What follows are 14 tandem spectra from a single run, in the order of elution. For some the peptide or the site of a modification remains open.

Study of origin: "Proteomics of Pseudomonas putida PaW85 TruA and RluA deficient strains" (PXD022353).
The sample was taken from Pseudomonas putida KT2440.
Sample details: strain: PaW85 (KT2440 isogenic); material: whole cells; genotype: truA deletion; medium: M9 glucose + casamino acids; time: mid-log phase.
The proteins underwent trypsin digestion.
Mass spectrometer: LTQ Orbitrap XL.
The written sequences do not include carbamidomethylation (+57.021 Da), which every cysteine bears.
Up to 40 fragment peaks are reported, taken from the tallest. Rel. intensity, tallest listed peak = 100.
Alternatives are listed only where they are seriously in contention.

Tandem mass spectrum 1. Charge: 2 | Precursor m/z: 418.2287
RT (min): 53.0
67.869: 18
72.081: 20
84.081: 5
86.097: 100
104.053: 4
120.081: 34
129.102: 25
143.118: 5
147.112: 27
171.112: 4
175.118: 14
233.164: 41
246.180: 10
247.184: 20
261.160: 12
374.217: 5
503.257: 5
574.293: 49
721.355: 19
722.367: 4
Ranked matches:
#1 IFAEAQR with an M+1 precursor, 0.99
Peak assignments: 86.10 [imm(L/I)]; 120.08 [imm(F)]; 175.12 [y1]; 233.16 [a2]; 261.16 [b2]; 374.22 [y3]; 503.26 [y4]; 574.29 [y5]; 721.36 [y6]

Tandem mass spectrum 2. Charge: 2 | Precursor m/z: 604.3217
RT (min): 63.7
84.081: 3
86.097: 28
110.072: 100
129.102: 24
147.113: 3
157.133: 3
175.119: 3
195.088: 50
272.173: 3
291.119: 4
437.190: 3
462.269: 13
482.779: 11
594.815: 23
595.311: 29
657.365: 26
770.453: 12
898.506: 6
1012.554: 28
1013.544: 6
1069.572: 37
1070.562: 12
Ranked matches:
#1 HGNQLGGLSAPR with an M+1 precursor, 0.99
Peak assignments: 86.10 [imm(L/I)]; 110.07 [imm(H)]; 175.12 [y1]; 195.09 [b2]; 272.17 [y2]; 291.12 [b3-H2O]; 437.19 [b4]; 594.82 [prec-H2O++]; 595.31 [prec-NH3++]; 657.37 [y7]; 770.45 [y8]; 898.51 [y9]; 1012.55 [y10]; 1069.57 [y11]

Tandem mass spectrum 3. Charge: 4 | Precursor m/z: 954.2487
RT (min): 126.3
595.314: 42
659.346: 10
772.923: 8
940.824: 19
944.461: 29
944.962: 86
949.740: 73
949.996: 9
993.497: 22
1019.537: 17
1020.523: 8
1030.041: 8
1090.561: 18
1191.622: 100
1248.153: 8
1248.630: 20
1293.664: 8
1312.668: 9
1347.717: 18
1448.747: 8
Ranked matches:
#1 RHTKPNPMAGVQGGIVEKEAPLHASNVAIFNGETNK with an M+2 precursor, 0.60
Peak assignments: 595.31 [b11++]; 659.35 [b12++]; 772.92 [b15++]; 993.50 [y9]; 1020.52 [y19++]; 1090.56 [b10]; 1248.15 [y24++]; 1293.66 [y12]

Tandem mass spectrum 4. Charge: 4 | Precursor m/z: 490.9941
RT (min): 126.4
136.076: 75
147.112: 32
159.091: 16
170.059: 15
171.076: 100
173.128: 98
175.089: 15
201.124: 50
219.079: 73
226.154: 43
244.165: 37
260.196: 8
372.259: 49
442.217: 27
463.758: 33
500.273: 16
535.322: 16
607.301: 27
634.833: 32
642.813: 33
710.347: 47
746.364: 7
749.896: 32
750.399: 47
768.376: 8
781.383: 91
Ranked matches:
#1 DMTNPAEKFEYVYPKK with an M+1 precursor, 0.90
Peak assignments: 136.08 [imm(Y)]; 147.11 [y1]; 219.08 [a2]; 372.26 [y3]; 500.27 [y12+++]; 535.32 [y4]; 749.90 [y12++]; 750.40 [y12++ iso1]

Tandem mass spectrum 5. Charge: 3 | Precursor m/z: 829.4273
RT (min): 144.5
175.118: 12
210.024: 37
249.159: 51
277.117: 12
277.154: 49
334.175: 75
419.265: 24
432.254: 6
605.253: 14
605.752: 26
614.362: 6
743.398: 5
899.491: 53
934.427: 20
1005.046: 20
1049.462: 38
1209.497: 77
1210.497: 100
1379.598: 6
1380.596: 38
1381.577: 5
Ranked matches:
#1 FEEAPTQRELAQSVGVEGPTLAR with an M+1 precursor, 0.90
Peak assignments: 175.12 [y1]; 277.12 [b2]; 614.36 [y6]; 743.40 [y7]; 899.49 [y9]; 1005.05 [y19++]

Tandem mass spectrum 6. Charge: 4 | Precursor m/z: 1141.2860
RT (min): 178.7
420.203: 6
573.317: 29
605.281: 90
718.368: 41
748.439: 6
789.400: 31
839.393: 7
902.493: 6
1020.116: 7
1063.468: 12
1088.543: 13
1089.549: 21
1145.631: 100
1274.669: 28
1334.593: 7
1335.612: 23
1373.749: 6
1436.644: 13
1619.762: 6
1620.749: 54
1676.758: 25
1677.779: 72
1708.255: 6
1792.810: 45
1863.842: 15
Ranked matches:
#1 YNLEAVDPHGQPFNPEHHQAMAMQENAEVEPNSVLNVFQK with an M+3 precursor, 0.40
#2 YNLEVVDPHGEPFNPEHHQAMAMQESAEVEPNSVLNVFQK with an M+1 precursor, 0.10
Peak assignments (top candidate): 420.20 [internal-PHGQ]; 573.32 [y10++]; 748.44 [y6]; 1145.63 [y10]; 1274.67 [y11]; 1373.75 [y12]; 1436.64 [b25++]; 1619.76 [y28++]

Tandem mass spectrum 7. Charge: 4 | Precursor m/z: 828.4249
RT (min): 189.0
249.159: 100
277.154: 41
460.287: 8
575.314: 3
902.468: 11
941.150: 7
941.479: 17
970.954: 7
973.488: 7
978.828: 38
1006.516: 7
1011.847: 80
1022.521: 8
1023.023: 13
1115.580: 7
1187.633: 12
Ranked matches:
#1 YIVNDTQYRIPCGLDSVKEQELIDLTAR with an M+1 precursor, 0.85
Peak assignments: 249.16 [a2]; 277.15 [b2]; 460.29 [y4]; 575.31 [y5]; 902.47 [y23+++]; 978.83 [y25+++]; 1011.85 [y26+++]; 1022.52 [y18++]; 1023.02 [y18++ iso1]; 1187.63 [y10]

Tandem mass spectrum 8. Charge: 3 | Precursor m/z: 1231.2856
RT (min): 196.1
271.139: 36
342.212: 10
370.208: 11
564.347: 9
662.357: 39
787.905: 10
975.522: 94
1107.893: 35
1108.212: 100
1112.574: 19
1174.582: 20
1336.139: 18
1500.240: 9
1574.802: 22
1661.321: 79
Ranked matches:
#1 VAAGAPILAEQHIEQSCNINPAFFHPQADYLLR with an M+1 precursor, 0.50
Peak assignments: 271.14 [internal-AAGA]; 342.21 [a5]; 370.21 [b5]; 564.35 [y4]; 787.91 [y13++]; 975.52 [y8]; 1112.57 [y9]; 1574.80 [y13]; 1661.32 [y28++]

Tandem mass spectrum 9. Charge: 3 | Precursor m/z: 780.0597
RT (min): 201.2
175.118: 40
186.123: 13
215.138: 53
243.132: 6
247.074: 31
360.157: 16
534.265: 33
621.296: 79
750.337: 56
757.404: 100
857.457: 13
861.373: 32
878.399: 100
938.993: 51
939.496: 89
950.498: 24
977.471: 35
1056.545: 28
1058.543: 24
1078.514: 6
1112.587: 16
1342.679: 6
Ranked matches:
#1 EIVGEKELVDFTVQESPFDR with an M+1 precursor, 0.90
Peak assignments: 175.12 [y1]; 215.14 [a2]; 243.13 [b2]; 360.16 [internal-PFD]; 534.27 [y4]; 621.30 [y5]; 750.34 [y6]; 861.37 [y7-NH3]; 878.40 [y7]; 977.47 [y8]; 1078.51 [y9]; 1112.59 [b10]; 1342.68 [b12-H2O]

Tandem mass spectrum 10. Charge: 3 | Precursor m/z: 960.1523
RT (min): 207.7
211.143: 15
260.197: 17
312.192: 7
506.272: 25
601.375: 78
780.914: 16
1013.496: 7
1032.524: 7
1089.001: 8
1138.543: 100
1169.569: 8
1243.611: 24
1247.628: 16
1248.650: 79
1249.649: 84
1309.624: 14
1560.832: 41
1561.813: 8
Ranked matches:
#1 RTGIQAADEAYTLGLFHDCGVPLMLK with an M+2 precursor, 0.90
Peak assignments: 211.14 [internal-PL]; 260.20 [y2]; 601.38 [y5]; 780.91 [b15++]; 1013.50 [b10]; 1032.52 [y9]; 1089.00 [b20++]; 1138.54 [b21++]; 1169.57 [y10]; 1243.61 [b23++]; 1560.83 [b15]

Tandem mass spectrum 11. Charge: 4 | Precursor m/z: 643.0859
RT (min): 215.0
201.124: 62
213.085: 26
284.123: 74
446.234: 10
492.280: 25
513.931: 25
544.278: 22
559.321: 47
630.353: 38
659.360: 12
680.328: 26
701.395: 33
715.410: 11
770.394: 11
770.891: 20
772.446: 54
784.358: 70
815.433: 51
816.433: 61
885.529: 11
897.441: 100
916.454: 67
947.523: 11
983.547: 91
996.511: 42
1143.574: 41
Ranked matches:
#1 SLGGIKDMGGLPDALFVIDVEHER with an M+1 precursor, 0.90
Peak assignments: 201.12 [b2]; 213.09 [internal-PD]; 284.12 [internal-PDA]; 513.93 [y13+++]; 544.28 [internal-PDALF]; 770.39 [y13++]; 770.89 [y13++ iso1]; 784.36 [y6]; 897.44 [y7]; 916.45 [b10]; 996.51 [y8]; 1143.57 [y9]

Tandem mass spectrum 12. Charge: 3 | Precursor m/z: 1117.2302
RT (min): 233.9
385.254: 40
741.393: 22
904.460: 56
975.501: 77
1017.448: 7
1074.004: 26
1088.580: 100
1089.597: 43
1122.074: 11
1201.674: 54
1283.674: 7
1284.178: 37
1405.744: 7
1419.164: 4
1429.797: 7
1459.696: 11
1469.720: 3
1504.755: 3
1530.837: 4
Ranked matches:
#1 VSMLDANDQLRSPEEYANLILAYNNGAPLR with an M+2 precursor, 0.60
Peak assignments: 385.25 [y3]; 741.39 [y7]; 904.46 [y8]; 975.50 [y9]; 1017.45 [b18++]; 1074.00 [b19++]; 1088.58 [y10]; 1122.07 [y20-H2O++]; 1201.67 [y11]

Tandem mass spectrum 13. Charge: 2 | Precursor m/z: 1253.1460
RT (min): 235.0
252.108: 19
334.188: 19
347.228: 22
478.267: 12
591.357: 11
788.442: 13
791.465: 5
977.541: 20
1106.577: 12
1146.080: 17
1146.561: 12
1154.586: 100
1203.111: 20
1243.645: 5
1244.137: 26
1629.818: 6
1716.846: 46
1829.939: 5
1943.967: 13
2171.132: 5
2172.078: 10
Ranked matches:
#1 VPHNLNLSFNYVEGESLLMSLK with an M+1 precursor, 0.98
Peak assignments: 252.11 [internal-HN]; 334.19 [b3]; 347.23 [y3]; 478.27 [y4]; 591.36 [y5]; 788.44 [b7]; 791.47 [y7]; 977.54 [y9]; 1106.58 [y10]; 1146.08 [y20-NH3++]; 1154.59 [y20++]; 1203.11 [y21++]; 1243.65 [prec-H2O++]; 1244.14 [prec-NH3++]; 1629.82 [y14]; 1716.85 [y15]; 1829.94 [y16]; 1943.97 [y17]; 2171.13 [y19]

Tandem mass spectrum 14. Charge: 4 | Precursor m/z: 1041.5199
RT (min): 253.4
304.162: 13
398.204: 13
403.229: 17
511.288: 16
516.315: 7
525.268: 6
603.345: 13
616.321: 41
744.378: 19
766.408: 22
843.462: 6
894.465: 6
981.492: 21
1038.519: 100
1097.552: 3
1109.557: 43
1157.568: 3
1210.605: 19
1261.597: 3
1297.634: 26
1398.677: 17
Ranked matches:
#1 NISTIAELADQTAEQAQHSALLSEELTSTAGSQYSLVER with an M+1 precursor, 0.85
Peak assignments: 304.16 [y2]; 398.20 [b4-H2O]; 403.23 [y3]; 511.29 [b5-H2O]; 516.32 [y4]; 603.35 [y5]; 766.41 [y6]; 894.47 [y7]; 981.49 [y8]; 1038.52 [y9]; 1109.56 [y10]; 1210.61 [y11]; 1297.63 [y12]; 1398.68 [y13]